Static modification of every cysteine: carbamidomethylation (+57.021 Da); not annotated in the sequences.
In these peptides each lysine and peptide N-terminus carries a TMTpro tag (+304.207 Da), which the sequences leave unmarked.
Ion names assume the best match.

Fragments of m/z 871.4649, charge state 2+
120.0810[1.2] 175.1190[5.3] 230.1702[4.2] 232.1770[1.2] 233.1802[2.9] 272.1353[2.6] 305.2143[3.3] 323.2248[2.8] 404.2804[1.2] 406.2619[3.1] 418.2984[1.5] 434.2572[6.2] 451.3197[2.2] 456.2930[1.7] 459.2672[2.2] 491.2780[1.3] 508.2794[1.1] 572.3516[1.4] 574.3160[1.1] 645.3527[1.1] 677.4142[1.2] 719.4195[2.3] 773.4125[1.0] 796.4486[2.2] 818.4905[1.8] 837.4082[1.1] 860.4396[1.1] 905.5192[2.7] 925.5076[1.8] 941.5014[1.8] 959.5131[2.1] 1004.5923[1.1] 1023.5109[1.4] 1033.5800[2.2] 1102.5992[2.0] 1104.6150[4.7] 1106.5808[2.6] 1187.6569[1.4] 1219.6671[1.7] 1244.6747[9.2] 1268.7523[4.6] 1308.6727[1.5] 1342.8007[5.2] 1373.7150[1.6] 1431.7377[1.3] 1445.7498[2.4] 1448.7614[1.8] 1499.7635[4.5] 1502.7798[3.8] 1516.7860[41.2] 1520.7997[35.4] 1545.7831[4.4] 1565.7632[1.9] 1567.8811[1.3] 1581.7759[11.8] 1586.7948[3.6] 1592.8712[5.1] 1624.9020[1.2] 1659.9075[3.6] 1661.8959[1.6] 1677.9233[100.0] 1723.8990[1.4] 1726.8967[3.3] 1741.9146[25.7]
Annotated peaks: 120.0810 imm. F, 175.1190 y1, 272.1353 y2-17, 305.2143 cleaved tag, 406.2619 a1, 434.2572 b1, 459.2672 y4, 491.2780 b2, 572.3516 y5, 574.3160 b3-64, 645.3527 b4-64, 719.4195 y6, 773.4125 b5-64, 818.4905 y7, 837.4082 b5, 860.4396 b6-64, 905.5192 y8, 959.5131 b7-64, 1023.5109 b7, 1033.5800 y9, 1104.6150 y10, 1106.5808 b8-64, 1187.6569 y11-64, 1219.6671 b9-64, 1244.6747 y12-64, 1308.6727 y12, 1741.9146 parent
Likeliest peptide: EGM[+15.9949]AQSVFLGINR
P(correct): 90%
Next best: none
PTMs: oxidation on M3
Calculated monoisotopic mass: 1740.9153 Da
Precursor error: -0.1 ppm
Bond coverage: 10 of 12
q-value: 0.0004
Protein: Glutathione synthetase (GSS, A0A9F5IWY5)
Protein positions: 113-125
Protein's organism: Python bivittatus
Precursor neutral mass: 1740.915 Da

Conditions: The sample derives from Python bivittatus. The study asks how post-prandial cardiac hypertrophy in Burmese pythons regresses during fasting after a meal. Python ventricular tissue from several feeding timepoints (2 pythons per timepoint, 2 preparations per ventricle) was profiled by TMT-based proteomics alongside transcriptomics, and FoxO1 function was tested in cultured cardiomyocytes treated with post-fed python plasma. The sample: material: heart ventricle tissue; mixed: pooled feeding timepoints (TMT multiplex). Proteins were cut into peptides with trypsin. Which instrument? Q Exactive HF-X. Fragment m/z values are singly charged equivalents where a charge could be assigned, and as recorded otherwise.